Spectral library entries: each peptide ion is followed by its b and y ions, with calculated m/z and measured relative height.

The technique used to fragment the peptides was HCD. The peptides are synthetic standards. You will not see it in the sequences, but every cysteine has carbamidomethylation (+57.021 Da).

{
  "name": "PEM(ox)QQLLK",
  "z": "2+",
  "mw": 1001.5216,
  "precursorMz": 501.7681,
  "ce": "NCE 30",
  "peak_list": {"147.113": [100, "y1"],"905.476": [85, "y7"],"776.433": [79, "y6"],"227.103": [76, "b2"],"743.339": [64, "b6"],"630.255": [58, "b5"],"260.197": [45, "y2"],"374.138": [30, "b3"],"373.281": [18, "y3"],"629.398": [18, "y5"],"856.423": [15, "b7"],"453.242": [6, "y7(2+)"]}
}

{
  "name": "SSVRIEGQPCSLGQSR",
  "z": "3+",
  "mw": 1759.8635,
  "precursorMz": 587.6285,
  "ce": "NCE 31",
  "peak_list": {"857.448": [100, "b8"],"452.719": [83, "y8(2+)"],"647.347": [62, "y6"],"904.431": [60, "y8"],"447.231": [47, "y4"],"807.378": [28, "y7"],"560.315": [23, "y5"],"672.367": [21, "b6"],"729.389": [17, "b7"],"175.071": [6, "b2"],"429.227": [6, "b8(2+)"],"430.241": [5, "b4"],"543.325": [5, "b5"],"262.151": [4, "y2"],"390.210": [4, "y3"],"175.119": [3, "y1"],"404.193": [3, "y7(2+)"],"477.754": [3, "b9(2+)"],"744.373": [3, "y13(2+)"],"365.198": [2, "b7(2+)"],"793.907": [2, "y14(2+)"],"280.661": [1, "y5(2+)"],"336.687": [1, "b6(2+)"],"1114.531": [1, "b10"],"1201.563": [1, "b11"]}
}

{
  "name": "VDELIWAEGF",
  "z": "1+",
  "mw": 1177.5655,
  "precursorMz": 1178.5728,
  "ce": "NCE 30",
  "peak_list": {"457.229": [100, "b4"],"344.145": [84, "b3"],"215.103": [25, "b2"],"570.313": [24, "b5"],"827.430": [21, "b7"],"609.267": [18, "y5"],"756.393": [17, "b6"],"166.086": [15, "y1"],"352.150": [12, "y3"],"423.187": [8, "y4"],"223.108": [7, "y2"],"956.472": [6, "b8"]}
}

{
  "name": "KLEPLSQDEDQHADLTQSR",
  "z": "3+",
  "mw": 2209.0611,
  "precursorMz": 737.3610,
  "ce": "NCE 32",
  "peak_list": {"920.427": [100, "y16(2+)"],"790.405": [57, "y7"],"815.359": [45, "y14(2+)"],"719.368": [40, "y6"],"371.229": [30, "b3"],"604.341": [30, "y5"],"927.464": [22, "y8"],"464.236": [18, "y8(2+)"],"491.257": [16, "y4"],"1055.523": [16, "y9"],"984.948": [15, "y17(2+)"],"1155.553": [13, "b10"],"242.186": [12, "b2"],"1041.490": [12, "y18(2+)"],"650.300": [10, "y11(2+)"],"707.813": [10, "y12(2+)"],"871.901": [10, "y15(2+)"],"1283.611": [10, "b11"],"1170.550": [9, "y10"],"175.119": [7, "y1"],"262.151": [7, "y2"],"746.357": [7, "b13(2+)"],"1414.619": [7, "y12"],"390.210": [6, "y3"],"528.265": [6, "y9(2+)"],"585.779": [6, "y10(2+)"],"771.843": [6, "y13(2+)"],"803.871": [6, "b14(2+)"],"1299.592": [6, "y11"],"581.366": [4, "b5"],"710.839": [4, "b12(2+)"],"1629.710": [4, "y14"],"642.309": [3, "b11(2+)"],"668.398": [3, "b6"],"860.413": [3, "b15(2+)"],"1040.526": [1, "b9"]}
}

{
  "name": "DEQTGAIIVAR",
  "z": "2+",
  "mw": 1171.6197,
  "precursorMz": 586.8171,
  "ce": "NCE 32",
  "peak_list": {"699.451": [100, "y7"],"800.499": [91, "y8"],"458.309": [53, "y4"],"571.393": [45, "y5"],"245.077": [44, "b2"],"345.224": [32, "y3"],"642.430": [24, "y6"],"928.557": [22, "y9"],"373.135": [20, "b3"],"246.156": [19, "y2"],"175.119": [18, "y1"],"474.183": [9, "b4"],"602.242": [6, "b6"],"715.326": [2, "b7"],"531.205": [1, "b5"]}
}

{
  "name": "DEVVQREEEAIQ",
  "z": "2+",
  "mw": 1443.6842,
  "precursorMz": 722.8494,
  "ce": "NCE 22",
  "peak_list": {"593.273": [100, "b10(2+)"],"1185.538": [59, "b10"],"649.815": [31, "b11(2+)"],"557.754": [29, "b9(2+)"],"1298.622": [24, "b11"],"1114.501": [11, "b9"],"985.458": [9, "b8"],"147.076": [7, "y1"],"344.145": [7, "b3"],"245.077": [6, "b2"],"260.160": [5, "y2"],"443.214": [5, "b4"],"856.416": [3, "b7"],"571.272": [2, "b5"],"727.373": [2, "b6"],"1002.485": [2, "y8"],"1101.553": [2, "y9"],"331.198": [1, "y3"],"493.233": [1, "b8(2+)"]}
}

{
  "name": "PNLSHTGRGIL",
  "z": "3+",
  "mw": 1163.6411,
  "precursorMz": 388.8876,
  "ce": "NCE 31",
  "peak_list": {"616.378": [100, "y6"],"840.469": [54, "y8"],"515.330": [49, "y5"],"753.437": [35, "y7"],"212.103": [24, "b2"],"377.222": [23, "y7(2+)"],"420.738": [17, "y8(2+)"],"412.219": [16, "b4"],"132.102": [15, "y1"],"534.301": [12, "y10(2+)"],"517.281": [9, "b10(2+)"],"325.187": [7, "b3"],"477.280": [7, "y9(2+)"],"275.143": [4, "b5(2+)"],"460.738": [4, "b9(2+)"]}
}

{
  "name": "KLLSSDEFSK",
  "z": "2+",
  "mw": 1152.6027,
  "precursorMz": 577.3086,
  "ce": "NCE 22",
  "peak_list": {"912.431": [100, "y8"],"1025.515": [80, "y9"],"799.347": [44, "y7"],"242.186": [28, "b2"],"510.256": [24, "y4"],"644.361": [18, "b6"],"355.270": [15, "b3"],"234.145": [13, "y2"],"1007.504": [11, "b9"],"381.213": [10, "y3"],"712.315": [10, "y6"],"147.113": [9, "y1"],"773.404": [9, "b7"],"920.472": [9, "b8"],"442.302": [4, "b4"],"625.283": [3, "y5"],"513.261": [2, "y9(2+)"],"529.334": [2, "b5"]}
}

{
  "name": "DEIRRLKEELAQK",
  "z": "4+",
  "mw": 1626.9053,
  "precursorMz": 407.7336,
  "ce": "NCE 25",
  "peak_list": {"346.208": [100, "y3"],"428.242": [50, "b10(3+)"],"585.317": [50, "b9(2+)"],"677.378": [50, "b11(2+)"],"147.113": [33, "y1"],"456.275": [33, "b7(2+)"],"459.293": [33, "y4"],"461.953": [33, "y11(3+)"],"494.607": [33, "b12(3+)"],"390.547": [17, "b9(3+)"],"451.921": [17, "b11(3+)"]}
}

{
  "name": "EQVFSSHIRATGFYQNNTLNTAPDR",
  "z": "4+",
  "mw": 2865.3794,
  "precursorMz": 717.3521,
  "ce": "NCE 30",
  "peak_list": {"673.326": [100, "y6"],"387.199": [42, "y3"],"786.410": [39, "y7"],"559.283": [32, "y5"],"458.236": [29, "y4"],"258.108": [26, "b2"],"175.119": [23, "y1"],"812.399": [23, "b14(2+)"],"933.450": [23, "b16(2+)"],"887.458": [19, "y8"],"730.868": [16, "b13(2+)"],"876.429": [16, "b15(2+)"],"990.472": [13, "b17(2+)"],"357.177": [10, "b3"],"657.333": [10, "b12(2+)"],"694.333": [10, "b18(3+)"],"194.103": [6, "y3(2+)"],"1040.995": [6, "b18(2+)"],"1097.537": [6, "b19(2+)"],"870.433": [3, "y23(3+)"],"1001.501": [3, "y9"]}
}

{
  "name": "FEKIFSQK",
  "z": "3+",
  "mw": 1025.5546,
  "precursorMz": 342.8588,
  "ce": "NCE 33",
  "peak_list": {"362.203": [100, "y3"],"509.272": [78, "y4"],"147.113": [72, "y1"],"622.356": [56, "y5"],"275.171": [22, "y2"],"518.297": [17, "b4"],"277.118": [14, "b2"],"405.213": [8, "b3"],"375.729": [7, "y6(2+)"],"440.250": [5, "y7(2+)"],"750.451": [2, "y6"]}
}

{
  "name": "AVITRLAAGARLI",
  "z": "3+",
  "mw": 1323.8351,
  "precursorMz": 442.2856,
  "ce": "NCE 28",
  "peak_list": {"577.872": [100, "y11(2+)"],"521.330": [25, "y10(2+)"],"171.113": [7, "b2"],"627.406": [5, "y12(2+)"],"600.383": [4, "y6"],"529.346": [3, "y5"],"470.806": [1, "y9(2+)"],"671.420": [1, "y7"]}
}

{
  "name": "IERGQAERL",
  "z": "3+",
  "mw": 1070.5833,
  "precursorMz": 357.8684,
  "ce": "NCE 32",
  "peak_list": {"479.757": [100, "y8(2+)"],"415.236": [24, "y7(2+)"],"673.363": [19, "y6"],"488.283": [18, "y4"],"470.752": [14, "b8(2+)"],"288.203": [9, "y2"],"417.246": [8, "y3"],"132.102": [5, "y1"],"399.235": [5, "b3"],"243.134": [3, "b2"],"456.257": [3, "b4"],"616.341": [3, "y5"]}
}